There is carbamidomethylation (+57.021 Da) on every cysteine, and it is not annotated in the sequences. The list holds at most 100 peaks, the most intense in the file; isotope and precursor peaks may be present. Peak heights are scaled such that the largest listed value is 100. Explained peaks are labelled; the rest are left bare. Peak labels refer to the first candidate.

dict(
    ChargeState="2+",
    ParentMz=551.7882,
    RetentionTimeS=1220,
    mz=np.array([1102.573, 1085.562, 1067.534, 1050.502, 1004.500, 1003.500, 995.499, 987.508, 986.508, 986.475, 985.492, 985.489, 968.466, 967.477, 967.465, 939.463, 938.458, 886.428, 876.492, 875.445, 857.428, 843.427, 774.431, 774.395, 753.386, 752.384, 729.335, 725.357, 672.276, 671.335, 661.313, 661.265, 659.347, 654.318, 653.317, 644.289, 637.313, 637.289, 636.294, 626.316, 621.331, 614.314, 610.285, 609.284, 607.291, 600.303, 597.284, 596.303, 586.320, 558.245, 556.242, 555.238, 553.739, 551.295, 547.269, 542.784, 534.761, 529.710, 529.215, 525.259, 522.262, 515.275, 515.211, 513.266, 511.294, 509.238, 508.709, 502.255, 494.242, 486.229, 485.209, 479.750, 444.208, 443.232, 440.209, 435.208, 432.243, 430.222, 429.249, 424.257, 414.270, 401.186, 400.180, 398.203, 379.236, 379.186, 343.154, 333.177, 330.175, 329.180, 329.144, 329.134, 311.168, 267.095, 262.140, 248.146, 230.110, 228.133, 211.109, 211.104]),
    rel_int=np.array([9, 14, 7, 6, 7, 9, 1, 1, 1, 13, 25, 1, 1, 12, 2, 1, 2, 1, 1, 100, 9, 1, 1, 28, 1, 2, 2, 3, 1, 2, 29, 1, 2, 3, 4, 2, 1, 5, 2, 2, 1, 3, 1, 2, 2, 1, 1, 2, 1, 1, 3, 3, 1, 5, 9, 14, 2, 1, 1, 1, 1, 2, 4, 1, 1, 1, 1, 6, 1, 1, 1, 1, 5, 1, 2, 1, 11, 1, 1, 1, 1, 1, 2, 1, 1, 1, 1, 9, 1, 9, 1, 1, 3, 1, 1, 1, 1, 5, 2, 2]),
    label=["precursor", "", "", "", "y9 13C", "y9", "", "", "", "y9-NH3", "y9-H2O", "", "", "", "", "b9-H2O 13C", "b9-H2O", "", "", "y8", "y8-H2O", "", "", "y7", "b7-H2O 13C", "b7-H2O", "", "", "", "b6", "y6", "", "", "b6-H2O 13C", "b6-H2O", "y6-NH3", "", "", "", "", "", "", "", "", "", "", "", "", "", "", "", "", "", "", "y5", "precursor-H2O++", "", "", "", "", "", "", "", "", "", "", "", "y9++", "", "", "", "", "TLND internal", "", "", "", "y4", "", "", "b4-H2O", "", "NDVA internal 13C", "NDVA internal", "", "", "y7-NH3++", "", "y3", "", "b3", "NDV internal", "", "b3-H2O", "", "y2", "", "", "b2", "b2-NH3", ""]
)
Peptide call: VQTLNDVADK (0.99)
Molecular formula: C46H79N13O18
Calculated monoisotopic mass: 1101.5666 Da
Precursor mass error: -4.3 ppm
Intensity explained: 71%
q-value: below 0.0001
Protein: Adenosylhomocysteinase (ahcY, Q9ABH0)
Protein positions: 292-301
Observed mass: 1101.562 Da

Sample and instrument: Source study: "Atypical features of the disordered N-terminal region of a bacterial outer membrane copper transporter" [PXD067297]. Sampled organism(s): Caulobacter vibrioides NA1000. Experimental condition: strain: NA1000; medium: PYE. Cleaved with trypsin. The spectra were recorded on timsTOF Pro.